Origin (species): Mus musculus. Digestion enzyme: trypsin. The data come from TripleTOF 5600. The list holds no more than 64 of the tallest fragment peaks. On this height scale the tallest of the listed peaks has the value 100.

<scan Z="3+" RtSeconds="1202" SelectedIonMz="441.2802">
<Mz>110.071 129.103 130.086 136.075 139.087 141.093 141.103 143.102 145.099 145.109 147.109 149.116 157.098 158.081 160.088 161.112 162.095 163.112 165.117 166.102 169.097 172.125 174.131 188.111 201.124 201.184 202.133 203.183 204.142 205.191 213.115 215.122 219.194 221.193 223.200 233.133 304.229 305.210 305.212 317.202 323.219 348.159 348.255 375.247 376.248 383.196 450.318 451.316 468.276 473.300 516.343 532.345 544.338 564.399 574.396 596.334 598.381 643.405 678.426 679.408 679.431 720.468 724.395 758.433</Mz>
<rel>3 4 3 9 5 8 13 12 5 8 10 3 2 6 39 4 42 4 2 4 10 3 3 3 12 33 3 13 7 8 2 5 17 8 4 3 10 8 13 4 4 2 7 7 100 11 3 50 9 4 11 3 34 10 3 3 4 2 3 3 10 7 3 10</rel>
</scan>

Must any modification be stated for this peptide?
Yes, the peptide has an iTRAQ 8-plex tag on the N-terminus and an iTRAQ 8-plex tag on K7.

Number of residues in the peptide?
7 amino acid residues.

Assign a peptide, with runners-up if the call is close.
{"(+304.21)-APAVDIK(+304.21)": "high, 99%"}

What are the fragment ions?
intact tag = 305.21, a1 = 348.26, b1 = 376.25, y1 = 451.32, b2 = 473.30, a3 = 516.34, b3 = 544.34, y2 = 564.40, b4 = 643.41, y3 = 679.43, b5 = 758.43

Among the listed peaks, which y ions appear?
y1, y2 and y3.

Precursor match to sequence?
The theoretical m/z is 441.2815, which gives an error of -2.9 ppm.

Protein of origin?
AHNAK nucleoprotein (Ahnak, E9Q616), residues 1603 to 1609.

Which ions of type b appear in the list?
b1, b2, b3, b4 and b5.